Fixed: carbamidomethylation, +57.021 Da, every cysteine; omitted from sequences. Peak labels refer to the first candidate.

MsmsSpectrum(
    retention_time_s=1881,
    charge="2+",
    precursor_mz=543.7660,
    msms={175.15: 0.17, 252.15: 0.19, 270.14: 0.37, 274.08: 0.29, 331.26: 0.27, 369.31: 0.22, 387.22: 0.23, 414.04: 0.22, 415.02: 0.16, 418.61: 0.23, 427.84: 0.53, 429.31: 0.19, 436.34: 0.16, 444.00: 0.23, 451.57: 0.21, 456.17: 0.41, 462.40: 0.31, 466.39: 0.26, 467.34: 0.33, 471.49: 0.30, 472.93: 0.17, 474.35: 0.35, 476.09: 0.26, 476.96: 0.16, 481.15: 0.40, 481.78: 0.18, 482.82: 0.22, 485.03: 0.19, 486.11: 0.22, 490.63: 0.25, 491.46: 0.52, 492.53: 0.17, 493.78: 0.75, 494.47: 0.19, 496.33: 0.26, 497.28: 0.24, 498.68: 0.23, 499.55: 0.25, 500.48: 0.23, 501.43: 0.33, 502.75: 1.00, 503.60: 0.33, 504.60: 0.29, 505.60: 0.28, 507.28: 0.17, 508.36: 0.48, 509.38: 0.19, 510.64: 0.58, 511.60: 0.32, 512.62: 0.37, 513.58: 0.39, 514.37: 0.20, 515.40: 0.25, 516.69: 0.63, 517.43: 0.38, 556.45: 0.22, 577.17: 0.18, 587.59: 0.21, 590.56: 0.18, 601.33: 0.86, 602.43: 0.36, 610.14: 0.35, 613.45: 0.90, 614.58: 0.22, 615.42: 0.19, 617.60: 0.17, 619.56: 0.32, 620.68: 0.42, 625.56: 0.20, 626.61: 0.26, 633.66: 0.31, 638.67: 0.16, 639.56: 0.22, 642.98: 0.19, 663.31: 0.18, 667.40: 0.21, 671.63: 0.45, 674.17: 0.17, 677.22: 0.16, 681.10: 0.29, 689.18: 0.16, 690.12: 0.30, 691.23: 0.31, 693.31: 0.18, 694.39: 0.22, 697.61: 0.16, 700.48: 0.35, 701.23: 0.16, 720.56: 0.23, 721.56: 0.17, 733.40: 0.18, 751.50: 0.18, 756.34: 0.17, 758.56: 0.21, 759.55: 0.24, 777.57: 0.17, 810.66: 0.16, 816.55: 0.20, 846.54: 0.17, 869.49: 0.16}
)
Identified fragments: 331.26 is y3 +LAK, 556.45 is y6 +PGA, 613.45 is y7 +G, 700.48 is y8 +S, 427.84 is y10++ +PG, 387.22 is b4, 474.35 is b5 +S, 756.34 is b9, 869.49 is b10 +L, 667.40 is b8-H2O, 456.17 is b5-H2O or y11++, 614.58 is y7 M+1
ID: [Formyl]-M[Oxidation]GPGSGPGALAK
Confidence in the match: very low, 35%
Not ruled out: n/a

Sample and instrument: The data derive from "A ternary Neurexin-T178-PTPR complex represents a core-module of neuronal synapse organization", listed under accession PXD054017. Organisms in this study: Mus musculus and Rattus norvegicus. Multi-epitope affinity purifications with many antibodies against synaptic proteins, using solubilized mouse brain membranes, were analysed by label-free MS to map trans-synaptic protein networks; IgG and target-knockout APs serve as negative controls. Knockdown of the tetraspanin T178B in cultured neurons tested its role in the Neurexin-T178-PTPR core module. Sample conditions: material: brain membrane fraction; treatment: affinity purification with anti-RTN4R; method: Orbitrap Elite, CID top10. Enzyme used for proteolysis: trypsin. MS2 resolution: low (0.5 m/z tolerance).